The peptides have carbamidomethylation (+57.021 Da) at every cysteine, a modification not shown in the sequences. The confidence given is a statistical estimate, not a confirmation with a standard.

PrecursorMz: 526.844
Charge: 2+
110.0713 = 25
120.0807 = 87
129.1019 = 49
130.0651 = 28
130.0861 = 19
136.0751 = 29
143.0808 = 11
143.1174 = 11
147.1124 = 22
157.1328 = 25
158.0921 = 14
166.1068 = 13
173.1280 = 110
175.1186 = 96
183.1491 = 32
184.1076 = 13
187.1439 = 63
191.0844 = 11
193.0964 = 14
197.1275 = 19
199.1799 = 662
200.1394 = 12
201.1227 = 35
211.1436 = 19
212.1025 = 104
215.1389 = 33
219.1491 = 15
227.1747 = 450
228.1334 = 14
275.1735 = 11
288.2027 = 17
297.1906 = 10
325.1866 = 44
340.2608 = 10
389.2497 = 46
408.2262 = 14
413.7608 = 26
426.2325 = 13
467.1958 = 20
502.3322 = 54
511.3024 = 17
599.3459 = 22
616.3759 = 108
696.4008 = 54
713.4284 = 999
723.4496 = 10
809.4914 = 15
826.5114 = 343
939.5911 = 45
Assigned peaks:
175.1186	y1
288.2027	y2
389.2497	y3
502.3322	y4
616.3759	y5
713.4284	y6
826.5114	y7
413.7608	y7^2+
939.5911	y8
227.1747	b2
340.2608	b3
158.0921	y1-NH3
599.3459	y5-NH3
696.4008	y6-NH3
809.4914	y7-NH3
199.1799	a2
183.1491	internal LP-CO
184.1076	internal PN-CO
187.1439	internal IT-CO
197.1275	internal IT-H2O
200.1394	internal NI-CO
211.1436	internal LP
212.1025	internal PN
215.1389	internal IT
228.1334	internal NI
325.1866	internal LPN
426.2325	internal PNIT
Suggested sequence: IILPNITLR - 0.99
Monoisotopic mass: 1051.6754 Da
Bond coverage: 8 of 8
Measured neutral mass: 1051.673 Da
Specificity: one end was not made by the enzyme
Order not shown by the fragments: none

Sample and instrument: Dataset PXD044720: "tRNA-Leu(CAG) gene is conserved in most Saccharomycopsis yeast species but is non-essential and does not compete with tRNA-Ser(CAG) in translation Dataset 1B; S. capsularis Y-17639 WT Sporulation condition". The sample analysed here came from Saccharomycopsis capsularis. Recorded for this sample: strain: Y-17639; genotype: wild type; material: cells; medium: YM agar; time: 24 days; condition: sporulation. Protein digestion was performed with trypsin. Analysis was carried out on Q Exactive. Fragment peaks have been charge-reduced to 1+ wherever their charge could be determined.